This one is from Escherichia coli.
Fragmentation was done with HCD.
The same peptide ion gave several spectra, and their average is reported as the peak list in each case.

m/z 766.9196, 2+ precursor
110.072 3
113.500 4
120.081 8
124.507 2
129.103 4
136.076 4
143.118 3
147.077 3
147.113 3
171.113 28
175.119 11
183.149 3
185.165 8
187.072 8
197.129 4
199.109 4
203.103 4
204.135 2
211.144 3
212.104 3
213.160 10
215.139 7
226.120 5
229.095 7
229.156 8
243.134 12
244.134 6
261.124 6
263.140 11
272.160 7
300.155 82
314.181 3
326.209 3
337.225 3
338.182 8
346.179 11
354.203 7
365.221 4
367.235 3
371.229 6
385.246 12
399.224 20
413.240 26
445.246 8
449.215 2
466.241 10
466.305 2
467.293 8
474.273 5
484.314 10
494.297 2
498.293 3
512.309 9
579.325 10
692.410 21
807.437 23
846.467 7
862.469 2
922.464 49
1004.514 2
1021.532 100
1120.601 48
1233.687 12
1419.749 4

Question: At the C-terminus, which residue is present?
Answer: The residue is arginine (R).

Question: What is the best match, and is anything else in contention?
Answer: LGELVVDDLLQYR - 99%

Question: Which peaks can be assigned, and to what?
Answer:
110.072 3 none
113.500 4 none
120.081 8 none
124.507 2 none
129.103 4 none
136.076 4 immonium Y
143.118 3 a2
147.077 3 none
147.113 3 none
171.113 28 b2
175.119 11 y1
183.149 3 none
185.165 8 int(LV-CO)
187.072 8 int(GE)
197.129 4 none
199.109 4 none
203.103 4 none
204.135 2 none
211.144 3 none
212.104 3 none
213.160 10 int(LV)
215.139 7 int(EL-CO)
226.120 5 none
229.095 7 none
229.156 8 none
243.134 12 int(EL)
244.134 6 none
261.124 6 none
263.140 11 none
272.160 7 a3
300.155 82 b3
314.181 3 none
326.209 3 none
337.225 3 none
338.182 8 y2
346.179 11 none
354.203 7 none
365.221 4 none
367.235 3 none
371.229 6 none
385.246 12 a4
399.224 20 int(GELV)
413.240 26 b4
445.246 8 none
449.215 2 y3-NH3
466.241 10 y3
466.305 2 none
467.293 8 none
474.273 5 none
484.314 10 a5
494.297 2 b5-H2O
498.293 3 none
512.309 9 b5
579.325 10 y4
692.410 21 y5
807.437 23 y6
846.467 7 none
862.469 2 none
922.464 49 y7
1004.514 2 y8-NH3
1021.532 100 y8
1120.601 48 y9
1233.687 12 y10
1419.749 4 y12

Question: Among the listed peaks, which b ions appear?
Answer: b2, b3, b4 and b5.

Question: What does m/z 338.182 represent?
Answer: For m/z 338.182, the assignment is y2: the last 2 residues (YR), charge 1+.

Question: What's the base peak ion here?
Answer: The annotation at m/z 1021.532 is y8, which stands for the last 8 residues (VDDLLQYR), charge 1+.